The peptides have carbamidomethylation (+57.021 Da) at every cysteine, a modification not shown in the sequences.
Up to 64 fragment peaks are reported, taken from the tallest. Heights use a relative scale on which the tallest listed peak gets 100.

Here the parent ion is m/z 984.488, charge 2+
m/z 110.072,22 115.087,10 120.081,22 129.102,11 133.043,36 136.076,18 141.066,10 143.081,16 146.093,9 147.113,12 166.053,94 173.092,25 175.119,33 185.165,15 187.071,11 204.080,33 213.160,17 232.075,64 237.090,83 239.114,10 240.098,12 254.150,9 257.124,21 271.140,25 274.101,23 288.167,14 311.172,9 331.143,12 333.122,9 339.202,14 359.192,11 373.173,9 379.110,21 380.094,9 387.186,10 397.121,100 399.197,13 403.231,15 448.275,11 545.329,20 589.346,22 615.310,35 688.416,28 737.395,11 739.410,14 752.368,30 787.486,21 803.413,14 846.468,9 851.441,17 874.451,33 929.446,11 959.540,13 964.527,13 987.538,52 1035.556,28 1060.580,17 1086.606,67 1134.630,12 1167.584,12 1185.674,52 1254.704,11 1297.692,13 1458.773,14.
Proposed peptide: AAQQPLQHLVVSEGICAM[Oxidation] [99%]
Mods: oxidation on M18
Calculated monoisotopic mass: 1966.9605 Da
Share of listed intensity explained: 67%
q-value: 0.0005
Measured neutral mass: 1966.961 Da
Annotation: 397.121 -> y_3; 166.053 -> y_1; 237.090 -> y_2; 1086.606 -> b_10; 232.075 -> internal CA; 1185.674 -> b_11; 987.538 -> b_9; 133.043 -> imm. C(cam); 204.080 -> internal CA-CO; 874.451 -> b_8; 688.416 -> internal PLQHLV; 173.092 -> y_2-CH4SO; 271.140 -> b_3; 110.072 -> imm. H; 589.346 -> internal PLQHL; 379.110 -> y_3-H2O; 257.124 -> internal QQ; 213.160 -> internal LV; 143.081 -> b_2; 185.165 -> internal LV-CO; 1458.773 -> b_14; 339.202 -> internal QPL; 399.197 -> b_4; 959.540 -> a_9; 1167.584 -> y_11-CH4SO; 331.143 -> internal GIC; 737.395 -> b_7; 1254.704 -> b_12-H2O; 187.071 -> internal EG; 115.087 -> a_2; 387.186 -> internal SEGI; 373.173 -> internal VSEG; 333.122 -> y_3-CH4SO

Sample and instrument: Organisms in this study: Spodoptera frugiperda and Trichoplusia ni. Recorded for this sample: strain: Sf21; material: cells; extract: tryptic peptides, high pH reversed-phase prefractionated; method: MaxQuant Andromeda peak list, HCD FTMS. For digestion, trypsin was used. Peaks come from MaxQuant's processed lists, in which most multiply charged fragments are given as 1+.